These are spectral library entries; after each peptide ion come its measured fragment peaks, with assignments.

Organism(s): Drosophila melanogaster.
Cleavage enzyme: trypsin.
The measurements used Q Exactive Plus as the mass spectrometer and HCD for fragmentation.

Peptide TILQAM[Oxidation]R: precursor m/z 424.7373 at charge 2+
Mz:63.452 ab:9
Mz:70.066 ab:10
Mz:72.082 ab:40
Mz:74.061 ab:5 ion:a1
Mz:84.045 ab:9 ion:Q-NH3 immonium
Mz:84.082 ab:9
Mz:86.097 ab:62 ion:L/I immonium
Mz:88.040 ab:2
Mz:90.095 ab:7
Mz:100.076 ab:2
Mz:101.072 ab:9 ion:Q immonium
Mz:102.056 ab:7
Mz:110.072 ab:7
Mz:120.081 ab:2
Mz:129.103 ab:71
Mz:130.087 ab:4
Mz:136.076 ab:2
Mz:137.104 ab:3
Mz:137.117 ab:6
Mz:143.118 ab:20
Mz:145.097 ab:4
Mz:147.113 ab:6
Mz:155.127 ab:4
Mz:166.086 ab:2
Mz:169.134 ab:2
Mz:171.113 ab:4
Mz:173.093 ab:4
Mz:175.119 ab:5 ion:y1
Mz:185.128 ab:2
Mz:187.144 ab:100 ion:a2
Mz:199.181 ab:3
Mz:215.139 ab:32 ion:b2
Mz:226.082 ab:2
Mz:228.171 ab:7
Mz:232.141 ab:2
Mz:242.150 ab:3
Mz:252.180 ab:3
Mz:262.140 ab:3
Mz:286.140 ab:2
Mz:317.671 ab:6 ion:y5²⁺
Mz:329.194 ab:2 ion:y3-CH4SO
Mz:345.224 ab:3
Mz:357.214 ab:3
Mz:365.157 ab:3
Mz:366.706 ab:5
Mz:375.219 ab:22
Mz:393.191 ab:9 ion:y3
Mz:457.252 ab:5 ion:y4-CH4SO
Mz:464.225 ab:5
Mz:475.888 ab:2
Mz:487.578 ab:3
Mz:487.911 ab:2
Mz:489.267 ab:2
Mz:492.294 ab:9
Mz:508.911 ab:3
Mz:509.246 ab:2
Mz:521.251 ab:12 ion:y4
Mz:570.336 ab:22 ion:y5-CH4SO
Mz:571.756 ab:3
Mz:582.298 ab:2
Mz:621.336 ab:30
Mz:634.335 ab:31 ion:y5
Mz:674.372 ab:2
Mz:749.431 ab:2
Certainty: 0.90

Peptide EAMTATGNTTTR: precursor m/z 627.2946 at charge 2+
Mz:97.240 ab:8
Mz:101.072 ab:8
Mz:102.055 ab:11 ion:a1
Mz:104.053 ab:38 ion:M immonium
Mz:110.072 ab:7
Mz:129.103 ab:17
Mz:137.117 ab:8
Mz:155.082 ab:6
Mz:155.127 ab:9
Mz:173.092 ab:28 ion:a2
Mz:175.119 ab:14 ion:y1
Mz:183.077 ab:14 ion:b2-H2O
Mz:185.128 ab:6
Mz:201.087 ab:68 ion:b2
Mz:205.101 ab:10 ion:internal-MT-CO
Mz:215.085 ab:6 ion:internal-MT-H2O
Mz:225.043 ab:5
Mz:233.095 ab:14 ion:internal-MT
Mz:239.095 ab:13
Mz:241.092 ab:6
Mz:268.093 ab:8
Mz:276.167 ab:6 ion:y2
Mz:286.104 ab:22
Mz:286.122 ab:9
Mz:295.104 ab:7
Mz:301.085 ab:7
Mz:314.117 ab:21 ion:b3-H2O
Mz:332.128 ab:13 ion:b3
Mz:355.162 ab:7
Mz:367.162 ab:5
Mz:377.213 ab:7 ion:y3
Mz:385.171 ab:8
Mz:387.170 ab:6
Mz:397.154 ab:28
Mz:415.165 ab:19 ion:b4-H2O
Mz:433.175 ab:9 ion:b4
Mz:452.728 ab:14 ion:y9-H2O²⁺
Mz:467.700 ab:5
Mz:468.188 ab:10
Mz:476.215 ab:5
Mz:478.262 ab:7 ion:y4
Mz:486.200 ab:9 ion:b5-H2O
Mz:518.250 ab:15 ion:y10-H2O²⁺
Mz:527.254 ab:5 ion:y10²⁺
Mz:587.247 ab:7 ion:b6-H2O
Mz:592.307 ab:8 ion:y5
Mz:600.277 ab:8
Mz:608.784 ab:7
Mz:609.284 ab:18
Mz:617.790 ab:9
Mz:618.288 ab:11 ion:prec-H2O²⁺
Mz:623.288 ab:5
Mz:623.537 ab:6
Mz:649.328 ab:58 ion:y6
Mz:750.375 ab:100 ion:y7
Mz:767.369 ab:40
Mz:803.403 ab:7 ion:y8-H2O
Mz:821.412 ab:72 ion:y8
Mz:868.416 ab:19
Mz:904.447 ab:7 ion:y9-H2O
Mz:922.459 ab:71 ion:y9
Mz:934.392 ab:12
Mz:951.424 ab:6
Mz:1053.500 ab:16 ion:y10
Certainty: 0.99

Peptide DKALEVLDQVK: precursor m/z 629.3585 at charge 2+
Mz:97.241 ab:9
Mz:101.071 ab:9 ion:Q immonium
Mz:102.056 ab:6 ion:E immonium
Mz:110.072 ab:14
Mz:120.081 ab:21
Mz:129.103 ab:100 ion:y1-H2O
Mz:130.087 ab:13 ion:y1-NH3
Mz:136.076 ab:8
Mz:137.117 ab:8
Mz:147.113 ab:34 ion:y1
Mz:155.118 ab:11
Mz:173.129 ab:6
Mz:175.119 ab:6
Mz:184.109 ab:6
Mz:185.128 ab:8 ion:internal-AL
Mz:198.124 ab:8
Mz:199.108 ab:6
Mz:199.181 ab:7
Mz:201.123 ab:8 ion:internal-EV-CO
Mz:209.092 ab:22
Mz:226.119 ab:69 ion:b2-H2O
Mz:227.103 ab:8 ion:b2-NH3
Mz:228.135 ab:17 ion:internal-QV
Mz:229.118 ab:6 ion:internal-EV
Mz:244.129 ab:57 ion:b2
Mz:246.181 ab:8 ion:y2
Mz:251.176 ab:8
Mz:255.134 ab:6
Mz:287.172 ab:7 ion:a3
Mz:297.156 ab:34 ion:b3-H2O
Mz:298.140 ab:6 ion:b3-NH3
Mz:315.166 ab:52 ion:b3
Mz:341.219 ab:14
Mz:356.230 ab:7 ion:y3-H2O
Mz:357.213 ab:8 ion:y3-NH3
Mz:374.240 ab:16 ion:y3
Mz:379.162 ab:6
Mz:394.716 ab:5
Mz:400.257 ab:6 ion:a4
Mz:428.251 ab:27 ion:b4
Mz:489.268 ab:20 ion:y4
Mz:505.741 ab:10
Mz:528.269 ab:13
Mz:557.294 ab:16 ion:b5
Mz:571.843 ab:33 ion:y10²⁺
Mz:572.783 ab:10
Mz:602.351 ab:28 ion:y5
Mz:610.529 ab:6
Mz:620.352 ab:19 ion:prec-H2O²⁺
Mz:656.362 ab:13 ion:b6
Mz:701.420 ab:42 ion:y6
Mz:769.451 ab:8 ion:b7
Mz:775.438 ab:6
Mz:812.451 ab:5 ion:y7-H2O
Mz:830.462 ab:75 ion:y7
Mz:831.982 ab:6
Mz:882.517 ab:6
Mz:884.474 ab:10 ion:b8
Mz:918.474 ab:6
Mz:943.546 ab:78 ion:y8
Mz:993.502 ab:10
Mz:1012.543 ab:6
Mz:1014.583 ab:96 ion:y9
Mz:1111.605 ab:7 ion:b10
Certainty: 0.99

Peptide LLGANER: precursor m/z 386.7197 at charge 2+
Mz:60.045 ab:3
Mz:60.696 ab:3
Mz:63.605 ab:1
Mz:63.607 ab:6
Mz:70.066 ab:3
Mz:72.082 ab:5
Mz:73.048 ab:1
Mz:84.045 ab:1 ion:E-H2O immonium
Mz:84.082 ab:6
Mz:86.097 ab:100 ion:L/I immonium
Mz:90.095 ab:2
Mz:91.058 ab:1
Mz:97.240 ab:2
Mz:101.108 ab:1
Mz:102.056 ab:1 ion:E immonium
Mz:105.070 ab:11
Mz:110.072 ab:1
Mz:120.081 ab:2
Mz:126.055 ab:2
Mz:129.103 ab:7
Mz:136.076 ab:3
Mz:137.117 ab:3
Mz:144.066 ab:1
Mz:147.113 ab:2
Mz:154.050 ab:2
Mz:155.127 ab:1
Mz:171.076 ab:2
Mz:175.119 ab:7 ion:y1
Mz:176.038 ab:1
Mz:183.150 ab:1
Mz:189.087 ab:8
Mz:197.129 ab:2
Mz:199.181 ab:54 ion:a2
Mz:201.124 ab:2
Mz:215.139 ab:2
Mz:217.082 ab:6
Mz:227.049 ab:3
Mz:227.176 ab:13 ion:b2
Mz:255.044 ab:1
Mz:284.197 ab:1 ion:b3
Mz:285.010 ab:2
Mz:290.145 ab:2
Mz:330.179 ab:3 ion:y6²⁺
Mz:332.193 ab:2
Mz:335.170 ab:1
Mz:354.127 ab:2
Mz:355.070 ab:14
Mz:371.102 ab:2
Mz:379.223 ab:2
Mz:418.203 ab:2 ion:y3
Mz:445.277 ab:4
Mz:453.210 ab:5
Mz:489.243 ab:1 ion:y4
Mz:529.236 ab:2 ion:y5-NH3
Mz:529.289 ab:1
Mz:546.264 ab:58 ion:y5
Mz:547.301 ab:2
Mz:558.362 ab:7
Mz:646.367 ab:1
Mz:659.348 ab:8 ion:y6
Certainty: 0.95